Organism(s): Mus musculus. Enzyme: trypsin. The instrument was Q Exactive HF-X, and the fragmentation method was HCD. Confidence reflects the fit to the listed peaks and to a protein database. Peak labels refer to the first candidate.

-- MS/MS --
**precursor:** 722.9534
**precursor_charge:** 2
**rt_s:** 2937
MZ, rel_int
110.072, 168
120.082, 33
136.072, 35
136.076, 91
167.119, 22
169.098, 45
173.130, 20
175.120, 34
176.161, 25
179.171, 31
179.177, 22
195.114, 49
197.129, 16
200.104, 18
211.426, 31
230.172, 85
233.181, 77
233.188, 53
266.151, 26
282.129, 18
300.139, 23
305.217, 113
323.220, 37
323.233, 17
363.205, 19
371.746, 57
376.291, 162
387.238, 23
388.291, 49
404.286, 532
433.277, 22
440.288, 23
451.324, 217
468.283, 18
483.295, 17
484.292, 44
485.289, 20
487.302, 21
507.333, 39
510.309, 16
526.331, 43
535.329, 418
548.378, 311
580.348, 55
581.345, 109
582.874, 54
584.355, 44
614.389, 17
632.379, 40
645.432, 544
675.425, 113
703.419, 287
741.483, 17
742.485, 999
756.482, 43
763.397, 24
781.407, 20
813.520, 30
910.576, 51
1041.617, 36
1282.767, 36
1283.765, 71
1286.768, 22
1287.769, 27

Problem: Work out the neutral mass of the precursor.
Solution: (m/z − 1.00728) × 2 = 1443.892 Da.

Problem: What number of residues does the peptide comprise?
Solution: Number of residues: 8.

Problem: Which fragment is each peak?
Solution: y1 at 451.324; y2 at 548.378; y3 at 645.432; y4 at 742.485; y4^2 at 371.746; y5 at 813.520; y6 at 910.576; y7 at 1041.617; b1 at 404.286; b2 at 535.329; b3 at 632.379; b4 at 703.419; a1 at 376.291; a2 at 507.333; a4 at 675.425; internal PP-28 at 167.119; internal PA at 169.098; internal PP at 195.114; internal PAP at 266.151; internal MPA at 300.139; internal PAPP at 363.205; tag ion at 305.217

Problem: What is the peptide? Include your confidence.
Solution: [TMTpro]-VMPAPPPK[TMTpro] - 99%

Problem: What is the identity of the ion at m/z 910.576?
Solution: m/z 910.576 is labelled y6, which refers to the last 6 residues (PAPPPK), charge 1+.

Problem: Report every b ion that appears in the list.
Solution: b1, b2, b3 and b4.

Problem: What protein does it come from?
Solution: Eukaryotic translation initiation factor 4B (Eif4b, Q8BGD9), residues 473 to 480.